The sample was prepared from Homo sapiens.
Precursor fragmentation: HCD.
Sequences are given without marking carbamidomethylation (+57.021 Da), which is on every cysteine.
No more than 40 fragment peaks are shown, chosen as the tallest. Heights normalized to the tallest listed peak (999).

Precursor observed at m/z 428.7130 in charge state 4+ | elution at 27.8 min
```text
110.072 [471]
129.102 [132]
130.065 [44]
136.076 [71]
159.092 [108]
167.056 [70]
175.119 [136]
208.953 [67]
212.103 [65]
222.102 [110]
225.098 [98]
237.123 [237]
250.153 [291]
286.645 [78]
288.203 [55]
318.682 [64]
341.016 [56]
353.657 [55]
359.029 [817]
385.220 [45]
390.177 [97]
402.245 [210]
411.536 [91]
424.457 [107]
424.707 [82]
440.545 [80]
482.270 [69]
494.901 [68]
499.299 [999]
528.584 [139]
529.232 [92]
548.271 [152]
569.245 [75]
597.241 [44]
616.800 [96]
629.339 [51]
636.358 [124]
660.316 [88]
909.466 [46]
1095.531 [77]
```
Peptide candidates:
1. KTYSHGESWHPNLR: very strong
Mods: none | Calculated mass: 1710.8227 Da | Intensity explained: 65% | Backbone bonds with an ion: 11 of 13 | Source protein: Chordin-like protein 1 (CHRDL1, Q9BU40) | Species: Homo sapiens | Observed mass: 1710.823 Da | Order not fixed by the main ion series: G6-E7, S8-W9
Fragment annotation:
H immonium 110.072
Y immonium 136.076
W immonium 159.092
y(1) 175.119
int PN 212.103
int SH 225.098
y(4) 2+ 250.153
y(2) 288.203
y(5) 2+ 318.682
y(3)-NH3 385.220
y(3) 402.245
y(10) 3+ 411.536
precursor-NH3 4+ 424.457
precursor-NH3 4+ 13C 424.707
y(11) 3+ 440.545
y(4)-NH3 482.270
y(12) 3+ 494.901
y(4) 499.299
y(13) 3+ 528.584
y(9) 2+ 548.271
y(10) 2+ 616.800
y(5) 636.358
y(11) 2+ 660.316
y(7) 909.466
y(9) 1095.531